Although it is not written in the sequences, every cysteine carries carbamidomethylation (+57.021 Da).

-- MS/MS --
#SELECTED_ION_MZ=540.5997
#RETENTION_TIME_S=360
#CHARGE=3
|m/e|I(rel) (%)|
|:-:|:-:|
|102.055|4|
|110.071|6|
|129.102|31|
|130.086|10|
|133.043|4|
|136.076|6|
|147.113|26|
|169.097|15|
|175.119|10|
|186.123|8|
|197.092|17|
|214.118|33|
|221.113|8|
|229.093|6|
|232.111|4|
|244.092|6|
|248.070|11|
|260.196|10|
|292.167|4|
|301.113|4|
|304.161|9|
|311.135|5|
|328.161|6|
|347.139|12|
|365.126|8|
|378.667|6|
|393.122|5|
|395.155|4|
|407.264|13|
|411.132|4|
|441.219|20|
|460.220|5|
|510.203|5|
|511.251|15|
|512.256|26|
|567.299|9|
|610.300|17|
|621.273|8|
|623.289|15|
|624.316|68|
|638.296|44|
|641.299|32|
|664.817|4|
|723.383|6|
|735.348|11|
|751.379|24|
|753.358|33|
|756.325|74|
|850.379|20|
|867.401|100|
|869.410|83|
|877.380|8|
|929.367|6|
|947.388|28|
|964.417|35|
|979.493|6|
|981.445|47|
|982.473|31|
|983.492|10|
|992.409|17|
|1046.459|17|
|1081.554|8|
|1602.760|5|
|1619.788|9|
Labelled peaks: {"102.055": "imm(E)", "110.071": "imm(H)", "133.043": "imm(C(cam))", "136.076": "imm(Y)", "175.119": "y1", "221.113": "y3(2+)", "292.167": "b2", "304.161": "y2", "311.135": "b5-NH3(2+)", "347.139": "internal SCV", "378.667": "y6(2+)", "393.122": "internal YSC-H2O", "411.132": "internal YSC", "441.219": "y3", "460.220": "internal SCVI", "510.203": "internal YSCV", "512.256": "y4", "610.300": "a5", "621.273": "b5-NH3", "623.289": "y5-H2O", "638.296": "b5", "641.299": "y5", "664.817": "y11(2+)", "723.383": "a6", "751.379": "b6", "756.325": "y6", "869.410": "y7", "979.493": "b8", "1081.554": "y9", "1619.788": "precursor"}
Assignment: KYSCVILDEAHER (very high, 99%)
Modified residues: only the fixed ones; Chemical formula: C69H110N20O23S; Calculated mass: 1618.7773 Da; Share of listed intensity explained: 41%; Backbone bonds with an ion: 10 of 12; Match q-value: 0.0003; Observed mass: 1618.777 Da; Residues whose order the peaks leave open: K1-Y2, S3-C4
Probable second peptide in the scan: VNNEGCFIK, charge 2, m/z 540.76; its peaks: y1 147.113, b2 214.118, y2 260.196, b3 328.161, y3 407.264, y5 624.316, y6 753.358, y7 867.401, y8 981.445

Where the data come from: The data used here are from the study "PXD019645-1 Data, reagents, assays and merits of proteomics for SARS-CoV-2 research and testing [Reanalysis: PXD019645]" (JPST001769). Enzyme: trypsin. Mass spectrometer used: Orbitrap Fusion Lumos.